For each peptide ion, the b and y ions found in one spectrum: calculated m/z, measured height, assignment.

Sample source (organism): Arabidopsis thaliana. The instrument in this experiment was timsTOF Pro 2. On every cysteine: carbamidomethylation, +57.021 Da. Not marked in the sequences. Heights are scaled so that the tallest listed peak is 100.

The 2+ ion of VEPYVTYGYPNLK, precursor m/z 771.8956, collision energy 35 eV
471.2926	100	y4
689.3505	56	b6
691.3774	44	y6
854.4407	81	y7
909.4352	73	b8
955.4883	66	y8
1054.5568	68	y9
1217.6201	41	y10
1314.6729	49	y11

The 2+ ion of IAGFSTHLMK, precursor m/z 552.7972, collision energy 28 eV
242.1499	100	b3
714.3569	54	b7
716.3760	92	y6
863.4444	44	y7
920.4658	60	y8
991.5030	54	y9

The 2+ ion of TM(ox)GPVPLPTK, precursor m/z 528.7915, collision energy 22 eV
345.2133	51	y3
502.2330	76	b5
555.3501	99	y5
712.3698	5	b7
751.4713	49	y7
808.4927	100	y8
809.4226	36	b8

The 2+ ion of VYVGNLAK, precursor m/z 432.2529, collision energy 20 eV
263.1390	94	b2
445.2769	39	y4
502.2984	43	y5
601.3668	100	y6
764.4301	54	y7

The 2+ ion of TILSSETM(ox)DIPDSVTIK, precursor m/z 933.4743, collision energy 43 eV
328.2231	100	b3
361.2445	58	y3
415.2551	86	b4
502.2871	22	b5
547.3450	58	y5
631.3297	57	b6
732.3774	66	b7
759.4247	55	y7
872.5088	65	y8
987.5357	43	y9
1107.5238	51	b10
1134.5710	33	y10
1451.6934	54	y13
1505.7040	43	b14
1538.7255	68	y14

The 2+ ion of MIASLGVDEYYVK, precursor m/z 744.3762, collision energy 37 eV
316.1689	98	b3
403.2010	57	b4
572.3079	100	y4
573.3065	56	b6
701.3505	50	y5
816.3774	61	y6
915.4458	68	y7
916.4445	81	b9
972.4673	82	y8
1085.5514	56	y9
1172.5834	67	y10
1243.6205	39	y11
1356.7046	18	y12

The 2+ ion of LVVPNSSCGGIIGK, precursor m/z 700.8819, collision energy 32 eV
610.3559	73	b6
704.3760	66	y7
878.4400	40	y9
992.4830	100	y10
1089.5358	19	y11
1188.6041	41	y12

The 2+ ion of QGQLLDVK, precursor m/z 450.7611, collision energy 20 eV
361.2082	58	y3
474.2922	58	y4
587.3763	100	y5
715.4349	58	y6
772.4564	55	y7

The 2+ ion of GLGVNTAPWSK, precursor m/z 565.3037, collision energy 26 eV
228.1343	100	b3
234.1448	55	y2
327.2027	65	b4
517.2769	65	y4
588.3140	32	y5
689.3617	54	y6
803.4046	44	y7
902.4730	47	y8
959.4945	34	y9

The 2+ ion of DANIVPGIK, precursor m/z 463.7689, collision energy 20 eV
414.1983	82	b4
414.2711	81	y4
513.3395	99	y5
626.4236	76	y6
740.4665	100	y7

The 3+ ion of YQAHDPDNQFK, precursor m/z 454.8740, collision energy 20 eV
294.1812	99	y2
535.2203	97	b9²⁺
536.2463	93	y9²⁺
536.2827	75	y4
600.2756	100	y10²⁺
615.2521	30	b5
748.3624	66	y6
863.3893	55	y7

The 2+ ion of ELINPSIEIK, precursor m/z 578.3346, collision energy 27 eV
356.2180	60	b3
654.3457	13	b6
686.4083	53	y6
800.4512	35	y7
913.5353	100	y8
1026.6194	45	y9

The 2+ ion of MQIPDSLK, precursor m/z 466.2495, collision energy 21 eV
260.1064	93	b2
347.2289	73	y3
373.1904	75	b3
462.2558	96	y4
559.3086	100	y5
585.2701	73	b5
672.3926	98	y6
800.4512	47	y7